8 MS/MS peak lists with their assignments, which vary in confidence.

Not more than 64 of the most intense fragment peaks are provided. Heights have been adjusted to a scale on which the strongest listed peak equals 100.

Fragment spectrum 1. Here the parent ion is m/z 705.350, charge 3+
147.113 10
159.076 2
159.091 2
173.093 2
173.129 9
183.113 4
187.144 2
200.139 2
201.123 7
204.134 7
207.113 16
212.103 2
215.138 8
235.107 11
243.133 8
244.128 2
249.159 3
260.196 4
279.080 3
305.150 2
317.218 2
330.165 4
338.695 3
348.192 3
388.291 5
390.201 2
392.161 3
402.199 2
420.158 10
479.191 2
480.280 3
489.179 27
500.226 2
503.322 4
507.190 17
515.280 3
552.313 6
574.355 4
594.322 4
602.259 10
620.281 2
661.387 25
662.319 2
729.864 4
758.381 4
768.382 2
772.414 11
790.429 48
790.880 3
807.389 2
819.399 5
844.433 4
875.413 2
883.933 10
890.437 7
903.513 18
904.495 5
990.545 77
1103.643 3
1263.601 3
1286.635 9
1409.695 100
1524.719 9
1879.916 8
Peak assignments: 147.113 = y1; 204.134 = y2; 317.218 = y3; 480.280 = y4; 594.322 = y5; 1524.719 = y13; 819.399 = y14^2; 883.933 = y15^2; 1879.916 = y16; 235.107 = b2; 348.192 = b3; 875.413 = y15-NH3^2; 207.113 = a2
Suggested sequence: SFIEISDDKED[+57.0215]AINYLGK, 0.20 / SFIEISDDKE[+57.0215]DAINYLGK, 0.20 / SFIEISDD[+57.0215]KEDAINYLGK, 0.15 / SFIEISD[+57.0215]DKEDAINYLGK, 0.15
Same sequence; the site is what is uncertain.
Observed mass: 2113.028 Da

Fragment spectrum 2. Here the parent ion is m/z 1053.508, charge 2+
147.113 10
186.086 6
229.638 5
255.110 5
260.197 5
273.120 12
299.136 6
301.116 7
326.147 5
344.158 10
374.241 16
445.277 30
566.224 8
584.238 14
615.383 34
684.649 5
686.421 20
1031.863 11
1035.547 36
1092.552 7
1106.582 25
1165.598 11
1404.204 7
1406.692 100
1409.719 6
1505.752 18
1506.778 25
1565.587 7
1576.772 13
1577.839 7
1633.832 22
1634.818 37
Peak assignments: 147.113 = y1; 260.197 = y2; 374.241 = y3; 445.277 = y4; 615.383 = y6; 686.421 = y7; 1035.547 = y10; 1106.582 = y11; 1406.692 = y13; 1505.752 = y14; 1633.832 = y16; 273.120 = b3; 344.158 = b4; 255.110 = b3-H2O; 326.147 = b4-H2O; 584.238 = b7-NH3; 186.086 = int(NA); 301.116 = int(D[+57.0215]Q)
Suggested sequence: GTNAEGAVD[+57.0215]QASFDAGIANIK, 0.75
Observed mass: 2105.001 Da

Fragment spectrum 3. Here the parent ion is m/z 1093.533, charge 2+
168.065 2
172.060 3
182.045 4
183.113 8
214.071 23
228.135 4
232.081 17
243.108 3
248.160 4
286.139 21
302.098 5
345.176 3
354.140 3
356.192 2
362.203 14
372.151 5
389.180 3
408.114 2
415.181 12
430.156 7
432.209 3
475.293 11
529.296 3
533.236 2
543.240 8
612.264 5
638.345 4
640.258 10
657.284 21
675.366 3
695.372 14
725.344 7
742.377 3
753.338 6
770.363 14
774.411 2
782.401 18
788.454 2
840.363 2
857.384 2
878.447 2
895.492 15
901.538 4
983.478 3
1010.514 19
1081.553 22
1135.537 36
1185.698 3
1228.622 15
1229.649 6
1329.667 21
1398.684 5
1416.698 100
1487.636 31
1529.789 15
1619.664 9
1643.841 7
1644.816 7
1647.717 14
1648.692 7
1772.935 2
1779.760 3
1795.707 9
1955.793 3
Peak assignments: 248.160 = y2; 362.203 = y3; 475.293 = y4; 638.345 = y5; 695.372 = y6; 782.401 = y7; 895.492 = y8; 1010.514 = y9; 1081.553 = y10; 1228.622 = y11; 1329.667 = y12; 1416.698 = y13; 1529.789 = y14; 1643.841 = y15; 286.139 = b2; 415.181 = b3; 543.240 = b4; 657.284 = b5; 770.363 = b6; 345.176 = y3-NH3; 1398.684 = y13-H2O; 640.258 = b5-NH3; 753.338 = b6-NH3; 840.363 = b7-NH3; 742.377 = a6; 228.135 = int(NI); 243.108 = int(QN); 302.098 = int(D[+57.0215]E); 354.140 = int(EQN-H2O); 356.192 = int(QNI); 372.151 = int(EQN); 430.156 = int(D[+57.0215]EQ)
Suggested sequence: LD[+57.0215]EQNISTFADLSGYINTK, 0.50 / [+57.0215]-LDEQNISTFADLSGYINTK, 0.20
Same sequence; the site is what is uncertain.
Observed mass: 2185.051 Da

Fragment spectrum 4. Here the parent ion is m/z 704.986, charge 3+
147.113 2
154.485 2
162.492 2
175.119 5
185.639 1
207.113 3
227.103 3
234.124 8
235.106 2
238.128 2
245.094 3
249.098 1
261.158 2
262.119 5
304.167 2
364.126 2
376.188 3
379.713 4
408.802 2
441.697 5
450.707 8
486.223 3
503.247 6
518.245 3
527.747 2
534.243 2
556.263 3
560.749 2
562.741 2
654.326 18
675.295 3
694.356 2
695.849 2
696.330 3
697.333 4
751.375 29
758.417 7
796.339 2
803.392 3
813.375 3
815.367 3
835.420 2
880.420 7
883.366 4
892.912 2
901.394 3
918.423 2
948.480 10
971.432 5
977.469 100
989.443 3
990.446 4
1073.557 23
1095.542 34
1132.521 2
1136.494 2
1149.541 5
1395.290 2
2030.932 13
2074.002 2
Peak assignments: 175.119 = y1; 304.167 = y2; 694.356 = y5; 751.375 = y6; 376.188 = y6^2; 880.420 = y7; 977.469 = y8; 675.295 = b5; 918.423 = b7; 989.443 = b8; 1136.494 = b9; 249.098 = b2-NH3; 364.126 = b3-NH3; 813.375 = b6-H2O; 901.394 = b7-NH3; 450.707 = b7-H2O^2; 971.432 = b8-H2O; 486.223 = b8-H2O^2; 238.128 = a2; 227.103 = int(PE)
Suggested sequence: QHDFFK[+27.9949]SAM[+15.9949]PEGYVQER, 0.60 / QHDFFKS[+27.9949]AM[+15.9949]PEGYVQER, 0.30
Same sequence; the site is what is uncertain.
Observed mass: 2111.936 Da

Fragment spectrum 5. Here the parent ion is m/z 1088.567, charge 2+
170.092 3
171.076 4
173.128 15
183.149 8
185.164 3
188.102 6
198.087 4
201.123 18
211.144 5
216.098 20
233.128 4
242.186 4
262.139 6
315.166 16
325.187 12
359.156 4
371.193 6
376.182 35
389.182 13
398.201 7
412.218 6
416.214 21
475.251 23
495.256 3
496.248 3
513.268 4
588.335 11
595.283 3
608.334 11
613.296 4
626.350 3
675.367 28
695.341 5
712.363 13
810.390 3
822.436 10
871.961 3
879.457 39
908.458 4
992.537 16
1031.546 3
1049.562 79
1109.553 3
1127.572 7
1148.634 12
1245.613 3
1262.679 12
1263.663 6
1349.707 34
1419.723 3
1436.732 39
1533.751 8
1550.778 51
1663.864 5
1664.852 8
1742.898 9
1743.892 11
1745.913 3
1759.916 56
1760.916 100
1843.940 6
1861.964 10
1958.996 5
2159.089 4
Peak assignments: 262.139 = y2; 376.182 = y3; 475.251 = y4; 588.335 = y5; 675.367 = y6; 822.436 = y7; 879.457 = y8; 992.537 = y9; 1049.562 = y10; 1148.634 = y11; 1262.679 = y12; 1349.707 = y13; 1436.732 = y14; 1550.778 = y15; 1663.864 = y16; 1760.916 = y17; 1861.964 = y18; 201.123 = b2; 315.166 = b3; 416.214 = b4; 513.268 = b5; 626.350 = b6; 1127.572 = b11; 359.156 = y3-NH3; 1031.546 = y10-H2O; 1419.723 = y14-NH3; 1533.751 = y15-NH3; 1742.898 = y17-H2O; 1743.892 = y17-NH3; 871.961 = y17-H2O^2; 1843.940 = y18-H2O; 1958.996 = y19-NH3; 398.201 = b4-H2O; 495.256 = b5-H2O; 608.334 = b6-H2O; 1109.553 = b11-H2O; 173.128 = a2; 183.149 = int(PI-CO); 188.102 = int(NT-CO); 198.087 = int(NT-H2O); 211.144 = int(PI); 216.098 = int(NT); 325.187 = int(PIN); 412.218 = int(PINS); 613.296 = int(PINSSN)
Suggested sequence: SLNTPINSSNVGLGFSLVNDK, 0.99
Elemental formula: C94H154N26O33; Cleavages seen: 18 of 20; Observed mass: 2175.119 Da; Termini: one end was not made by the enzyme

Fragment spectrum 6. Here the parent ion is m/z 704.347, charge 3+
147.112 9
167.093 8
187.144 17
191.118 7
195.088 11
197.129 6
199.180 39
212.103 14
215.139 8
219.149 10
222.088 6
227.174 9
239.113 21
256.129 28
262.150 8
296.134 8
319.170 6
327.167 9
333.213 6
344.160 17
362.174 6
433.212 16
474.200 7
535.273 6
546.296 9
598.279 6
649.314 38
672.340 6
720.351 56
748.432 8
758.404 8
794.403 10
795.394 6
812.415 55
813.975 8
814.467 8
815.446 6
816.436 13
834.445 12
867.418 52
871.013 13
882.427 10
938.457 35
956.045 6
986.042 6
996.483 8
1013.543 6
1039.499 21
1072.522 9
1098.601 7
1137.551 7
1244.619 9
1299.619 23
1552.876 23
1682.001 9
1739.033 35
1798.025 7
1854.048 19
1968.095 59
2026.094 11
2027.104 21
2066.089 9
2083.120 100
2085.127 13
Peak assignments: 147.112 = y1; 333.213 = y3; 535.273 = y5; 649.314 = y6; 720.351 = y7; 867.418 = y8; 938.457 = y9; 1039.499 = y10; 1299.619 = y12; 256.129 = b2; 327.167 = b3; 812.415 = b7; 1072.522 = b9; 1244.619 = b11; 794.403 = b7-H2O; 795.394 = b7-NH3
Suggested sequence: [+27.9949]-INADEKLPYTAFANSDSVK, 0.85
Elemental formula: C93H143N23O33; Cleavages seen: 11 of 18; Observed mass: 2110.019 Da

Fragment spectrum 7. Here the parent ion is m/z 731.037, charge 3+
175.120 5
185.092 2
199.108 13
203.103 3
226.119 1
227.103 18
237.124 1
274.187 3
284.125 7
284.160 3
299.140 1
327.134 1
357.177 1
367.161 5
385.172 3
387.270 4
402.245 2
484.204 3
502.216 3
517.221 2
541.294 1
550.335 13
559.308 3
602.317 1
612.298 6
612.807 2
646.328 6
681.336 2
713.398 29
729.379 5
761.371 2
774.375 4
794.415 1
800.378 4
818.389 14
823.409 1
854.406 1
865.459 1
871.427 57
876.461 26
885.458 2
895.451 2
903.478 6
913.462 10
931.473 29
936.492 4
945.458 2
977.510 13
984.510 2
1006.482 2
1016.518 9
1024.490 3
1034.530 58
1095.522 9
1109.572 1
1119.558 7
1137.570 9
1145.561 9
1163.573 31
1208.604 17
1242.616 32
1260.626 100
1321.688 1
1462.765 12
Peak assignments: 175.120 = y1; 274.187 = y2; 387.270 = y3; 550.335 = y4; 713.398 = y5; 876.461 = y6; 977.510 = y7; 1034.530 = y8; 1163.573 = y9; 1260.626 = y10; 203.103 = b2; 559.308 = b5; 761.371 = b7; 818.389 = b8; 931.473 = b9; 1016.518 = y8-H2O; 1145.561 = y9-H2O; 1242.616 = y10-H2O; 185.092 = b2-H2O; 284.160 = b3-H2O; 541.294 = b5-H2O; 800.378 = b8-H2O; 913.462 = b9-H2O; 903.478 = a9; 199.108 = int(PE-CO); 227.103 = int(PE); 284.125 = int(PEG); 299.140 = int(YY-CO); 327.134 = int(YY); 385.172 = int(PEGT)
Suggested sequence: TTVKESN[+0.9840]GLPEGTYYYIVR, 0.98
Elemental formula: C99H151N23O33; Cleavages seen: 14 of 18; Observed mass: 2190.089 Da

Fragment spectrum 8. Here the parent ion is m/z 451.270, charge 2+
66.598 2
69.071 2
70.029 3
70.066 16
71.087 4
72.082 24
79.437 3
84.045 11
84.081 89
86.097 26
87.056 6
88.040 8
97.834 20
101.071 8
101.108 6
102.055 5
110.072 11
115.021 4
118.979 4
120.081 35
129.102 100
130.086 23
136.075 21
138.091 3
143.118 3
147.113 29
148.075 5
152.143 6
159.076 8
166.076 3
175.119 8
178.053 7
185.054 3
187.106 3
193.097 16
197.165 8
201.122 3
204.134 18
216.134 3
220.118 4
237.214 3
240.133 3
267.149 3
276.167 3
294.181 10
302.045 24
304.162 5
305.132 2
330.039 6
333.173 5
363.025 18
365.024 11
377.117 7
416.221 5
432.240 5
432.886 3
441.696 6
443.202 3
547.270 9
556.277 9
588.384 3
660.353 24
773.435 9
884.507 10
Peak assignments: 147.113 = y1; 333.173 = y2; 432.240 = y3; 547.270 = y4; 660.353 = y5; 773.435 = y6; 129.102 = y1-H2O; 130.086 = y1-NH3; 101.108 = a1; 72.082 = imm(V); 84.081 = imm(K-NH3); 86.097 = imm(L/I); 88.040 = imm(D)
Suggested sequence: KLIDVE[+57.0215]K, 0.70
Observed mass: 900.525 Da

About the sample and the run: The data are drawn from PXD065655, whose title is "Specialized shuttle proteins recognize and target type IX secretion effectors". Species: Flavobacterium johnsoniae. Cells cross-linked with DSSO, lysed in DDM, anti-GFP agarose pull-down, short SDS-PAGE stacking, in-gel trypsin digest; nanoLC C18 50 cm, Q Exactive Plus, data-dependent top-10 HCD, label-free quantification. For digestion, trypsin was used. Which instrument? Q Exactive Plus. Fragment m/z values are singly charged equivalents where a charge could be assigned, and as recorded otherwise.